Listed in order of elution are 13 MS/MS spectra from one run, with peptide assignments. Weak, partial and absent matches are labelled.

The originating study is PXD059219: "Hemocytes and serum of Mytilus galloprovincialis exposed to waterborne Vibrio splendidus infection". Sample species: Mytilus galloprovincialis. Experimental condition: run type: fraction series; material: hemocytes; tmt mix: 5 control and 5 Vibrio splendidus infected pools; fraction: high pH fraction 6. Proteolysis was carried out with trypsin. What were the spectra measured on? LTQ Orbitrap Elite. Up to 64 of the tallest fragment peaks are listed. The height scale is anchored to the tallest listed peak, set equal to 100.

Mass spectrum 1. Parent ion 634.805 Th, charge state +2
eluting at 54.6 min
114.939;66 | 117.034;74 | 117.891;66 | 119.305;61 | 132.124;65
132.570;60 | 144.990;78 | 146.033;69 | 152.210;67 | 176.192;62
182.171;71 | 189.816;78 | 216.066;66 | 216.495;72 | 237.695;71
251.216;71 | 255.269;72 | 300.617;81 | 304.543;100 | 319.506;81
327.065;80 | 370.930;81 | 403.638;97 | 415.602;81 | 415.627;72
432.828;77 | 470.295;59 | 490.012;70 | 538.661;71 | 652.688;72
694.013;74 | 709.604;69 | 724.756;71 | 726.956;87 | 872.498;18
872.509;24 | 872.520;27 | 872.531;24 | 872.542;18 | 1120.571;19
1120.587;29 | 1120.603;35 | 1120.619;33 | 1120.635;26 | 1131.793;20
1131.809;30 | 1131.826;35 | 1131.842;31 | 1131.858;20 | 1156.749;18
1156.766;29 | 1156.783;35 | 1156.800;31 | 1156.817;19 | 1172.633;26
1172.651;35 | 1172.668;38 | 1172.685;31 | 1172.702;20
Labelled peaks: no ion series assigned
Interpretation: no peptide assigned

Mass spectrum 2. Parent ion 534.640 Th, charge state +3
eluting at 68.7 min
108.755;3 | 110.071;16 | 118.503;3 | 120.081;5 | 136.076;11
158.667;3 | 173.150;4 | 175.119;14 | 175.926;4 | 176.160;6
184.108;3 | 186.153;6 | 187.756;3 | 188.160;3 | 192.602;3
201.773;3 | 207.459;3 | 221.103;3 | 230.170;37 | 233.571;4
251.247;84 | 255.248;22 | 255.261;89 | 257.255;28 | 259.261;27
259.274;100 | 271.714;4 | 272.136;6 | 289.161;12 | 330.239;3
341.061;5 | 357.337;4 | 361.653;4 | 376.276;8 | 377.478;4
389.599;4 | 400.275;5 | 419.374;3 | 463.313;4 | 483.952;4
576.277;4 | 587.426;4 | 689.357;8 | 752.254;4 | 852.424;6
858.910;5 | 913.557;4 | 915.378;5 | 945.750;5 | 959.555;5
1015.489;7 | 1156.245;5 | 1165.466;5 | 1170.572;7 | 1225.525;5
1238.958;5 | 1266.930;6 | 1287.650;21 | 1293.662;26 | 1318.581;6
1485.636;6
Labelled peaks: 175.119: y1 +R; 289.161: y2 +N; 576.277: y5 +SAE; 689.357: y6 +I; 852.424: y7 +Y; 1015.489: y8 +Y; 587.426: b1 +[TMT6plex]-K[TMT6plex]; 913.557: b3 +YY; 272.136: y2-NH3; 136.076: Y immonium; 230.170: intact tag
Interpretation: [TMT6plex]-K[TMT6plex]YYISAENR (90%)
Modified residues: a TMT 6/10/11-plex tag on the N-terminus and a TMT 6/10/11-plex tag on K1
Bonds covered: 6 of 8
Residues the ladder does not order: S5-E7

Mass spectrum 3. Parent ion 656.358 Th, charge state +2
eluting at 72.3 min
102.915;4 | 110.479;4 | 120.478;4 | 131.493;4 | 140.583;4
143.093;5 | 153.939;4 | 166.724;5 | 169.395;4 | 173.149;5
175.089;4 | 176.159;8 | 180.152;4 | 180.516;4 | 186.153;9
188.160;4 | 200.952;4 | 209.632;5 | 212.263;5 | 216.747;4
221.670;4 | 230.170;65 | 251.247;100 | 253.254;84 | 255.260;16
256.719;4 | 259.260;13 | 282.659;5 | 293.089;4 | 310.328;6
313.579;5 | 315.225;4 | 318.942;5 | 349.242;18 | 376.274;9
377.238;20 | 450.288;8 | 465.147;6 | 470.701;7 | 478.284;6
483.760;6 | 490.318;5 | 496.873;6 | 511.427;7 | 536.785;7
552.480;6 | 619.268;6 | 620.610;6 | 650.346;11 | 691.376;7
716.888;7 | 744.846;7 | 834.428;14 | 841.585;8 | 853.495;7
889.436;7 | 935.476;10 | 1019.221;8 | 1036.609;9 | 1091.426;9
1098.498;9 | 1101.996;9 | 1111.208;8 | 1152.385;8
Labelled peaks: 376.274: y1 +K[TMT6plex]; 490.318: y2 +N; 650.346: y3 +C[Carbamidomethyl]; 834.428: y5 +PS; 935.476: y6 +T; 377.238: b1 +[TMT6plex]-F; 478.284: b2 +T; 349.242: a1; 450.288: a2; 230.170: intact tag
Interpretation: [TMT6plex]-FTPSC[Carbamidomethyl]NK[TMT6plex] (65%) or none of these (35%)

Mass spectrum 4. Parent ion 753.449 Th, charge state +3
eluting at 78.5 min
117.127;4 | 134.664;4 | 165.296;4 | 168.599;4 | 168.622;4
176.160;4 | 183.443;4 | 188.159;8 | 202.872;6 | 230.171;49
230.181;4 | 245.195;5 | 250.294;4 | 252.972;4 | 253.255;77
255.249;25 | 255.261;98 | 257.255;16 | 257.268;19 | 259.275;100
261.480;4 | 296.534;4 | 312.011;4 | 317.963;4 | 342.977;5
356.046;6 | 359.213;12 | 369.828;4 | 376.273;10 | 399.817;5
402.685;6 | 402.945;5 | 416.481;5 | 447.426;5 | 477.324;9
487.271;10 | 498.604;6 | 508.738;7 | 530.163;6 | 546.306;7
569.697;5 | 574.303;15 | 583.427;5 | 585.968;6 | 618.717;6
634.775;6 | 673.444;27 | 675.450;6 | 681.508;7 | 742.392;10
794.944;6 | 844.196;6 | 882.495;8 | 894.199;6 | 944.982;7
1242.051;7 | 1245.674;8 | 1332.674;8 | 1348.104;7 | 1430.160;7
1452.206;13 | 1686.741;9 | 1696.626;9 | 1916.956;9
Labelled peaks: 376.273: y1 +K[TMT6plex]; 477.324: y2 +T; 673.444: y4 +PV; 359.213: b1 +[TMT6plex]-E; 487.271: b2 +Q; 574.303: b3 +S; 742.392: b5 +PA; 546.306: a3; 230.171: intact tag
Interpretation: [TMT6plex]-EQSPALTSANK[TMT6plex]PVTK[TMT6plex] (90%)
Modified residues: a TMT 6/10/11-plex tag on the N-terminus, a TMT 6/10/11-plex tag on K11 and a TMT 6/10/11-plex tag on K15
Bonds covered: 7 of 14
Residues the ladder does not order: P4-A5, L6-K11, P12-V13

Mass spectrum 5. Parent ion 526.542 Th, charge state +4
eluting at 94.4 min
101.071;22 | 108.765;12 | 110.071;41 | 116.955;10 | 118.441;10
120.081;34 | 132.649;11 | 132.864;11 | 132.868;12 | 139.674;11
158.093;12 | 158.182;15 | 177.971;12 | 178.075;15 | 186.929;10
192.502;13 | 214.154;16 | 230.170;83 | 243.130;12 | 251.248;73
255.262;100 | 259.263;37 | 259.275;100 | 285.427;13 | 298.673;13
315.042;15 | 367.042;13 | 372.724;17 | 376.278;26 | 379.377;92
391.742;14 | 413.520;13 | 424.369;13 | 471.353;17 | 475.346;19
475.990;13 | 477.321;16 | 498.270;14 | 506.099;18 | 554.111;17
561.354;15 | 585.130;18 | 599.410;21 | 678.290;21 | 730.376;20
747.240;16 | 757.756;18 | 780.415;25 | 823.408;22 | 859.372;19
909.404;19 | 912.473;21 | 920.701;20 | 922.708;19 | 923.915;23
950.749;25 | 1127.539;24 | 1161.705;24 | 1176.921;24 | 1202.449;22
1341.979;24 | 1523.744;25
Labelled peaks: no ion series assigned
Interpretation: none found

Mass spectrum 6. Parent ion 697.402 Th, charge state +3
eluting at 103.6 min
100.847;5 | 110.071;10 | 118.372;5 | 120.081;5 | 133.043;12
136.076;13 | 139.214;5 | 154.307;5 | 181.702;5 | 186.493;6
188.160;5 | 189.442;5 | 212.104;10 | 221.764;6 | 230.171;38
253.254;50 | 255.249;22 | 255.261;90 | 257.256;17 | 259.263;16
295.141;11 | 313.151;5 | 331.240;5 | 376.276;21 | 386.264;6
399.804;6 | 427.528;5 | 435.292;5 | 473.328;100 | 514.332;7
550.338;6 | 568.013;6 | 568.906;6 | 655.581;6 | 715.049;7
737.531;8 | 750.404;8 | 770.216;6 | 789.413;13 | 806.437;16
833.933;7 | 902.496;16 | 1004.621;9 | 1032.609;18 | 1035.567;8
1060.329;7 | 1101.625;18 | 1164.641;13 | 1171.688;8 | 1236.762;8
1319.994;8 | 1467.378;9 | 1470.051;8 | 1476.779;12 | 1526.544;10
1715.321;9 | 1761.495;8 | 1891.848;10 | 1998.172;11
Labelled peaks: 376.276: y1 +K[TMT6plex]; 473.328: y2 +P; 1171.688: y8; 514.332: b2 +[TMT6plex]-QR; 806.437: b4 +YE; 1032.609: b6 +IL; 789.413: b4-NH3; 902.496: b5-NH3; 295.141: PNT-H2O internal; 313.151: PNT internal; 133.043: C(cam) immonium; 136.076: Y immonium; 230.171: intact tag
Interpretation: [TMT6plex]-QRYEILC[Carbamidomethyl]PNTIPK[TMT6plex] (85%) or none of these (15%)
Modified residues: a TMT 6/10/11-plex tag on the N-terminus, carbamidomethylation on C7 and a TMT 6/10/11-plex tag on K13
Bonds covered: 6 of 12
Residues the ladder does not order: Q1-R2, Y3-E4, C7-I11

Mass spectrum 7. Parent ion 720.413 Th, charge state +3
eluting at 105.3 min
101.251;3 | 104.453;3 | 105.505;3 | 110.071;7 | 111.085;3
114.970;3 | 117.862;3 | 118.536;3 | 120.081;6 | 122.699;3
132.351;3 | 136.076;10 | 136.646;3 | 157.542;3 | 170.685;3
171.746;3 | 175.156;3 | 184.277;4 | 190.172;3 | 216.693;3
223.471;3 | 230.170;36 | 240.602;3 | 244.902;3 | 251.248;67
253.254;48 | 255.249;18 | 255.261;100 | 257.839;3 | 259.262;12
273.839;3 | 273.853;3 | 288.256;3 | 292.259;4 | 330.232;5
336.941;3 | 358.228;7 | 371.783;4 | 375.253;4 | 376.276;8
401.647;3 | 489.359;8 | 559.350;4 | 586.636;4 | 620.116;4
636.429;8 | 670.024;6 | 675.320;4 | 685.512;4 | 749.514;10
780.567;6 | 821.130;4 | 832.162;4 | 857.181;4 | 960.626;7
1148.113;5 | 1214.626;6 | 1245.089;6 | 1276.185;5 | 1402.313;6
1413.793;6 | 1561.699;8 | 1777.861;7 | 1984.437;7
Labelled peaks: 376.276: y1 +K[TMT6plex]; 489.359: y2 +I; 636.429: y3 +F; 749.514: y4 +I; 358.228: b1 +[TMT6plex]-Q; 330.232: a1; 120.081: F immonium; 136.076: Y immonium; 230.170: intact tag
Interpretation: [TMT6plex]-QYK[TMT6plex]DC[Carbamidomethyl]QEIFIK[TMT6plex] (65%) or none of these (35%)

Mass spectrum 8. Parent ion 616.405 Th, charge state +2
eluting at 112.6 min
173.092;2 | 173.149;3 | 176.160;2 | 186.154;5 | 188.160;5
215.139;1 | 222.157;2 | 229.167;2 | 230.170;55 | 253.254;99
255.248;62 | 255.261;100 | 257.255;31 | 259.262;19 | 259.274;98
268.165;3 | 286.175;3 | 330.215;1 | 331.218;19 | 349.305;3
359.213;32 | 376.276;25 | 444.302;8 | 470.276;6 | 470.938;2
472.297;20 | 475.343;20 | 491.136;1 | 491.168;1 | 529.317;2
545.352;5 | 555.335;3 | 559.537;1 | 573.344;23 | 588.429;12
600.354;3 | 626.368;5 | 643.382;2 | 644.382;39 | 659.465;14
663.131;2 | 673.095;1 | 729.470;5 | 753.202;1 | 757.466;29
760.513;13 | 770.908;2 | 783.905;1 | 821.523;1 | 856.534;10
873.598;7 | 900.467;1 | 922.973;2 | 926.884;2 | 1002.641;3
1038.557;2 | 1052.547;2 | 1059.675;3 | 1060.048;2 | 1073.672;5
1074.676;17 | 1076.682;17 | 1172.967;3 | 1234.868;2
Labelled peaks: 376.276: y1 +K[TMT6plex]; 475.343: y2 +V; 588.429: y3 +L; 659.465: y4 +A; 760.513: y5 +T; 873.598: y6 +L; 359.213: b1 +[TMT6plex]-E; 472.297: b2 +L; 573.344: b3 +T; 644.382: b4 +A; 757.466: b5 +L; 856.534: b6 +V; 555.335: b3-H2O; 626.368: b4-H2O; 331.218: a1; 444.302: a2; 545.352: a3; 729.470: a5; 268.165: LTA-H2O internal; 286.175: LTA internal; 230.170: intact tag
Interpretation: [TMT6plex]-ELTALVK[TMT6plex] (90%)
Modified residues: a TMT 6/10/11-plex tag on the N-terminus and a TMT 6/10/11-plex tag on K7
Bonds covered: 6 of 6
Residues the ladder does not order: none

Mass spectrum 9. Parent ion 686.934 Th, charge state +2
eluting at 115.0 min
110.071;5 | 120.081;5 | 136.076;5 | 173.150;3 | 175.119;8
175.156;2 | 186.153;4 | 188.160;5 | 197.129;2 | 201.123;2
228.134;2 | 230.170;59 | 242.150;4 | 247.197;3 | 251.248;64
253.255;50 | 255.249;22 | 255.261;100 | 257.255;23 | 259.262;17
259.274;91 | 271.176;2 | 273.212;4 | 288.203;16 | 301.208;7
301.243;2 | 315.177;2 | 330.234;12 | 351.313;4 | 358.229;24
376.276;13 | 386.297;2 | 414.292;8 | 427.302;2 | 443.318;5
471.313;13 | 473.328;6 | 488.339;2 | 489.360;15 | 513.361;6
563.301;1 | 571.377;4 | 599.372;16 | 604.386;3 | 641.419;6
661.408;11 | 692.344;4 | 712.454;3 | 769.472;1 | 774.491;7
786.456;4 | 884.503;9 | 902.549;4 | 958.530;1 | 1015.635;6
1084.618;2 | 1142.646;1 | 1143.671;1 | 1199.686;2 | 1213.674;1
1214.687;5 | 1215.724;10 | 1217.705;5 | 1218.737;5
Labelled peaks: 376.276: y1 +K[TMT6plex]; 489.360: y2 +L; 604.386: y3 +D; 661.408: y4 +G; 774.491: y5 +I; 902.549: y6 +Q; 1015.635: y7 +L; 358.229: b1 +[TMT6plex]-Q; 471.313: b2 +L; 599.372: b3 +Q; 712.454: b4 +I; 769.472: b5 +G; 884.503: b6 +D; 330.234: a1; 443.318: a2; 571.377: a3; 230.170: intact tag
Interpretation: [TMT6plex]-QLQIGDLK[TMT6plex] (95%)
Modified residues: a TMT 6/10/11-plex tag on the N-terminus and a TMT 6/10/11-plex tag on K8
Bonds covered: 7 of 7
Residues the ladder does not order: none
Apparently also in the isolation window: [TMT6plex]-ALVQLNTDLR (2+), giving 175.119: y1; 288.203: y2; 414.292: b2; 513.361: b3; 641.419: b4; 958.530: y8; 1084.618: b8

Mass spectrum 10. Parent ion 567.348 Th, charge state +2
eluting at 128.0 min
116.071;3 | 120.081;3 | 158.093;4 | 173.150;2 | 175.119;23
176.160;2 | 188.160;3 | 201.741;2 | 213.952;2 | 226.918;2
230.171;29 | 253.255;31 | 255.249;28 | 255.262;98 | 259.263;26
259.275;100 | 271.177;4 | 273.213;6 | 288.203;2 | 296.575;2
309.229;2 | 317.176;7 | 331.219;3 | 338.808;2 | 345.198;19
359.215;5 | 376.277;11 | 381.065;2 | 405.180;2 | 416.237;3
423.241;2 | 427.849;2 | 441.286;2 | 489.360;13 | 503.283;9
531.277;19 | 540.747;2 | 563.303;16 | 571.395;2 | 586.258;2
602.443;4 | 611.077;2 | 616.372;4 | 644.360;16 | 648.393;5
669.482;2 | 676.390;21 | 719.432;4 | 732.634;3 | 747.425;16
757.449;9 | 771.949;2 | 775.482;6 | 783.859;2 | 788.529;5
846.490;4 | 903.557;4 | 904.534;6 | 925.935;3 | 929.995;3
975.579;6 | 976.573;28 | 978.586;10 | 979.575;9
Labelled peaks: 175.119: y1 +R; 288.203: y2 +I; 571.395: y5 +LAV; 775.482: y7 +GF; 359.215: b1 +[TMT6plex]-E; 416.237: b2 +G; 563.303: b3 +F; 676.390: b4 +L; 747.425: b5 +A; 846.490: b6 +V; 158.093: y1-NH3; 271.177: y2-NH3; 441.286: y4-NH3; 331.219: a1; 648.393: a4; 719.432: a5; 120.081: F immonium; 230.171: intact tag
Interpretation: [TMT6plex]-EGFLAVIR (90%)
Modified residues: a TMT 6/10/11-plex tag on the N-terminus
Bonds covered: 7 of 7
Residues the ladder does not order: none

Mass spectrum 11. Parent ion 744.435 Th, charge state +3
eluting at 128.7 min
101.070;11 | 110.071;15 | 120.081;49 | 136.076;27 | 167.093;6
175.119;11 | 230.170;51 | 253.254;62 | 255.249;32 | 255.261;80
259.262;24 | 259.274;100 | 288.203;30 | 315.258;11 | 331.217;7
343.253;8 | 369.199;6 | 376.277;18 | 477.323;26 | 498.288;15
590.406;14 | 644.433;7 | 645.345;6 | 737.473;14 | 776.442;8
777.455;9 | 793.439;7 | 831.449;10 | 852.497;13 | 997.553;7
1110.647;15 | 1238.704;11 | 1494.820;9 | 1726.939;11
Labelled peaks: no ion series assigned
Interpretation: none found

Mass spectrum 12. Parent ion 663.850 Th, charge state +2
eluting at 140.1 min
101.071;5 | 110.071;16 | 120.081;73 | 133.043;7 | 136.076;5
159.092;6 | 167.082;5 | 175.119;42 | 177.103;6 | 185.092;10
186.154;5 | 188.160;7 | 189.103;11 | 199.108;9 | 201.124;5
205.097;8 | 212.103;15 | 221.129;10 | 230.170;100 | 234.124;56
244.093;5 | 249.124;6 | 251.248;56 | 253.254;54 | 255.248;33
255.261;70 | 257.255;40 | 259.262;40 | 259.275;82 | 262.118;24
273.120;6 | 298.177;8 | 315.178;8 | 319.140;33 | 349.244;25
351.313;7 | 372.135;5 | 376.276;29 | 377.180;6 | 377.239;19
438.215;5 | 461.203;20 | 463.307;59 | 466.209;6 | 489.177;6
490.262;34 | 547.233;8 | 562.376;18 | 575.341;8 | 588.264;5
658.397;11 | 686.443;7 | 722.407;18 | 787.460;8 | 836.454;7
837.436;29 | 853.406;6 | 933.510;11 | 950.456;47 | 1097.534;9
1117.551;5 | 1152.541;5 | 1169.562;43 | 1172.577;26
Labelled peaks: 175.119: y1 +R; 377.180: y3 +SD; 490.262: y4 +L; 853.406: y7 +TFD; 950.456: y8 +P; 377.239: b1 +[TMT6plex]-F; 575.341: b3 +PT; 722.407: b4 +F; 837.436: b5 +D; 273.120: y2-NH3; 588.264: y5-NH3; 349.244: a1; 461.203: PTFD internal; 120.081: F immonium; 230.170: intact tag
Interpretation: [TMT6plex]-FPTFDLSDR (90%)
Modified residues: a TMT 6/10/11-plex tag on the N-terminus
Bonds covered: 7 of 8
Residues the ladder does not order: S7-D8

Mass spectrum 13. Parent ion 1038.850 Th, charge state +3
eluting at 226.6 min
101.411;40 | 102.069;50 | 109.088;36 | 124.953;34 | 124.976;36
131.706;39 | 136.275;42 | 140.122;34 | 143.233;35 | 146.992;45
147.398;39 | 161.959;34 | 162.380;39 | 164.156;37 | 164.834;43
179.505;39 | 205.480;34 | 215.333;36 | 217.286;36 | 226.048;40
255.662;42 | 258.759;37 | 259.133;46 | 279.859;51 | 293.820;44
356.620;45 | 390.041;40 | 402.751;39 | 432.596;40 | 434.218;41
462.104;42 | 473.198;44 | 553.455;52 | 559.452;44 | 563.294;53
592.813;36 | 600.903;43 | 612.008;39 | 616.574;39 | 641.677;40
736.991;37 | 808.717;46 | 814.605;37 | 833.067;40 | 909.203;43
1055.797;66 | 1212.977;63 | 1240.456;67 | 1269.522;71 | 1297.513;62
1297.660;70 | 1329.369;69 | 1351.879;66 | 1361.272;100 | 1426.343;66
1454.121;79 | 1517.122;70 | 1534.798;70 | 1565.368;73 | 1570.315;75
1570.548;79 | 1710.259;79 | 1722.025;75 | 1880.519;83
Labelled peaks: 434.218: y3 +QMR; 1297.660: y11
Interpretation: [TMT6plex]-MDEIWK[TMT6plex]ENSPEPVQYAFASQMR (45%) or [TMT6plex]-MAEHGDDVAQSTDK[TMT6plex]HRNYPSQNR (20%) or none of these (35%)